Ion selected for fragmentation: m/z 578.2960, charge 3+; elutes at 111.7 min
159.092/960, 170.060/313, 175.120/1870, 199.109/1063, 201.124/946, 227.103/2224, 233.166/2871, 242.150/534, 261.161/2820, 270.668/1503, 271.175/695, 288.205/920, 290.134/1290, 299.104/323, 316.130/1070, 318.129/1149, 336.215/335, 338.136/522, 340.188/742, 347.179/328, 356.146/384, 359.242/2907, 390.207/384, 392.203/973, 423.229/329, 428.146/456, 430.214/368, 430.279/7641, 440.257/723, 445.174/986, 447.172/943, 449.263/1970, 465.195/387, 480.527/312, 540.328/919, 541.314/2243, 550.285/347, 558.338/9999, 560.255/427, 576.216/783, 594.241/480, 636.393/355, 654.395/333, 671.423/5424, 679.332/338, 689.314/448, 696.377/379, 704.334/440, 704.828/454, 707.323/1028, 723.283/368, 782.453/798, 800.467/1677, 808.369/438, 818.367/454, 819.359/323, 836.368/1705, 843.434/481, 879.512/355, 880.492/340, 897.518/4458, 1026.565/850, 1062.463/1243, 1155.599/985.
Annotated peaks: 175.120 -> y1 +R | 288.205 -> y2 +L | 359.242 -> y3 +A | 430.279 -> y4 +A | 558.338 -> y5 +Q | 671.423 -> y6 +I | 336.215 -> y6²⁺ | 800.467 -> y7 +E | 897.518 -> y8 +P | 449.263 -> y8²⁺ | 1026.565 -> y9 +E | 1155.599 -> y10 +E | 261.161 -> b2 +LF | 392.203 -> b3 +M | 707.323 -> b5 +WE | 836.368 -> b6 +E | 1062.463 -> b8 +PE | 271.175 -> y2-NH3 | 541.314 -> y5-NH3 | 654.395 -> y6-NH3 | 782.453 -> y7-H2O | 879.512 -> y8-H2O | 880.492 -> y8-NH3 | 440.257 -> y8-H2O²⁺ | 689.314 -> b5-H2O | 233.166 -> a2 | 679.332 -> a5 | 808.369 -> a6 | 199.109 -> int. EP-CO | 227.103 -> int. EP | 242.150 -> int. IQ | 290.134 -> int. MW-CO | 316.130 -> int. WE | 318.129 -> int. MW | 338.136 -> int. EEP-H2O | 340.188 -> int. PEI | 356.146 -> int. EEP | 445.174 -> int. WEE | 447.172 -> int. MWE | 465.195 -> int. FMW | 576.216 -> int. MWEE | 594.241 -> int. FMWE | 159.092 -> W immonium
Ranked matches:
  LFMWEEPEIQAALR, probability 0.99
Modified residues: none | Formula: C80H121N19O22S | Neutral mass: 1731.866 Da | Order not shown by the fragments: L1-F2

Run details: Organism(s): Sus scrofa. Conditions of this sample: material: vocal fold; treatment: decellularized. Digestion protease: trypsin. Instrument for these spectra: Orbitrap Fusion.